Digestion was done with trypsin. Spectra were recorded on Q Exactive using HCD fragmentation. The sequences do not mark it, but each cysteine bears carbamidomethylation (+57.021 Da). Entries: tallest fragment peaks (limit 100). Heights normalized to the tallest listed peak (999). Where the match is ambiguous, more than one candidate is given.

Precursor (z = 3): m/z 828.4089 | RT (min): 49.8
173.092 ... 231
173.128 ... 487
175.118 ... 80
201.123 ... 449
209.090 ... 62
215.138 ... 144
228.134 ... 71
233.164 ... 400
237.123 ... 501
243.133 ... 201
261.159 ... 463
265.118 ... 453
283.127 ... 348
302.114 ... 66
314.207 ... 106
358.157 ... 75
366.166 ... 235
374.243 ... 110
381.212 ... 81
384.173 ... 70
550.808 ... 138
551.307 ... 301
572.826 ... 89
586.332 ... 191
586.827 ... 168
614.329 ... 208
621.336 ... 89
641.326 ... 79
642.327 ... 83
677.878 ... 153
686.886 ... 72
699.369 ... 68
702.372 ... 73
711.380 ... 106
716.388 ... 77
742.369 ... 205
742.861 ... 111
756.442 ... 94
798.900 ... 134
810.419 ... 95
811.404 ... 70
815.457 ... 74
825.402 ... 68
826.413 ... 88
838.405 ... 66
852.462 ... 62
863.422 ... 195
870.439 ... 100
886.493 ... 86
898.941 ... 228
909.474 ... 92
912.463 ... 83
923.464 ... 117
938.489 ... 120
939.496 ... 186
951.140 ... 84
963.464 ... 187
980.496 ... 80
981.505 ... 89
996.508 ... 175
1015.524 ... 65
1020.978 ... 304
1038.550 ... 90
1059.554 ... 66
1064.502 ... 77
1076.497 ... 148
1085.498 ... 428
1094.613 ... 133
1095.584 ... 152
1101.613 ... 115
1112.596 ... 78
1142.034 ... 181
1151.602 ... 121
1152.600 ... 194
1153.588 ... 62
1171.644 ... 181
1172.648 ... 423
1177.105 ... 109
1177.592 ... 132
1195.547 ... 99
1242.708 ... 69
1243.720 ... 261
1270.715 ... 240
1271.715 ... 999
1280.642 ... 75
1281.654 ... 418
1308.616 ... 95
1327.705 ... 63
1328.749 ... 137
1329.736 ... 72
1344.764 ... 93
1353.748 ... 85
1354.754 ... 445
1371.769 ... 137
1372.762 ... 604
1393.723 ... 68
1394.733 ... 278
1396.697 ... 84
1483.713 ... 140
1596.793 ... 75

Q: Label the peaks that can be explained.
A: 381.212 -> y3 | 852.462 -> y7 | 909.474 -> y8 | 996.508 -> y9 | 1095.584 -> y10 | 1281.654 -> y11 | 641.326 -> y11^2 | 1483.713 -> y13 | 1596.793 -> y14 | 798.900 -> y14^2 | 863.422 -> y15^2 | 898.941 -> y16^2 | 963.464 -> y17^2 | 1020.978 -> y18^2 | 1085.498 -> y19^2 | 1142.034 -> y20^2 | 201.123 -> b2 | 314.207 -> b3 | 1076.497 -> y19-18^2 | 173.128 -> a2 | 358.157 -> int(IED)

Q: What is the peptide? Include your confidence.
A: SLIEDEAELSDWVSGLRSDSFK
P(correct): 0.90
Alternative assignments: nothing close

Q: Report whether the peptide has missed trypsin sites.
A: The enzyme failed to cut after R17, giving a count of 1.

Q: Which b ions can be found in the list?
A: b2 and b3.

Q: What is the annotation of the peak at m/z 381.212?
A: Peak at m/z 381.212, assigned y3: the last 3 residues (SFK), charge 1+.

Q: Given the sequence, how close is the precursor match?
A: We calculate m/z 828.4027, so the error is +7.4 ppm.